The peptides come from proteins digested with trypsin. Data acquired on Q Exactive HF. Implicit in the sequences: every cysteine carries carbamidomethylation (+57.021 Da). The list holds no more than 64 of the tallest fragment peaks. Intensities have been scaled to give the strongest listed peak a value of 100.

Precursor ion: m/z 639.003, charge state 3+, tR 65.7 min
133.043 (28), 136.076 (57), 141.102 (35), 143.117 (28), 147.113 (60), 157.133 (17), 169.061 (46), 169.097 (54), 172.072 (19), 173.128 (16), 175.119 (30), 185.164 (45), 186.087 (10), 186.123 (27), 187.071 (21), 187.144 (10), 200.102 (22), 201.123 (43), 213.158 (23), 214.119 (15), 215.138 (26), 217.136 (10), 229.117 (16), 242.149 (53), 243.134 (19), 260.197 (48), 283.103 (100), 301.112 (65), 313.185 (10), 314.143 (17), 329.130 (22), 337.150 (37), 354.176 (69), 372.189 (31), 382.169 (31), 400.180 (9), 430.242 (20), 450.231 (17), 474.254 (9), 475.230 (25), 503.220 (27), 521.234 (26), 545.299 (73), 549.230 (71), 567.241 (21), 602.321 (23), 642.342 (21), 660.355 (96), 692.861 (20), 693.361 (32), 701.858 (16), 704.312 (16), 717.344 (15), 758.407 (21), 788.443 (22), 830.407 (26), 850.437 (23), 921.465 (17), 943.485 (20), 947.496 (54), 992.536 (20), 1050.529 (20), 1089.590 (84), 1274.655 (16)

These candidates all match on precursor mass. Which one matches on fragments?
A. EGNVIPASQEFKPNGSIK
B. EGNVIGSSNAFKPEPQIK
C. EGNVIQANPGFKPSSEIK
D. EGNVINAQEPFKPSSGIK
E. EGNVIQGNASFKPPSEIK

Final answer: C, EGNVIQANPGFKPSSEIK. Per candidate, the matched b and y ions number 7 for A, 7 for B, 14 for C, 9 for D and 8 for E.

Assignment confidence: 99%
Peak identities: 147.11 = y1; 260.20 = y2; 660.36 = y6; 788.44 = y7; 992.54 = y9; 1089.59 = y10; 545.30 = y10++; 602.32 = y11++; 1274.66 = y12; 701.86 = y13++; 758.41 = y14++; 187.07 = b2; 301.11 = b3; 400.18 = b4; 642.34 = y6-H2O; 692.86 = y13-H2O++; 693.36 = y13-NH3++; 169.06 = b2-H2O; 283.10 = b3-H2O; 382.17 = b4-H2O; 372.19 = a4; 172.07 = int(GN); 185.16 = int(VI-CO); 186.09 = int(AN); 186.12 = int(NV-CO); 200.10 = int(QA); 213.16 = int(VI); 214.12 = int(NV); 215.14 = int(EI-CO); 242.15 = int(IQ); 243.13 = int(EI); 313.19 = int(IQA); 314.14 = int(QAN); 430.24 = int(PGFK)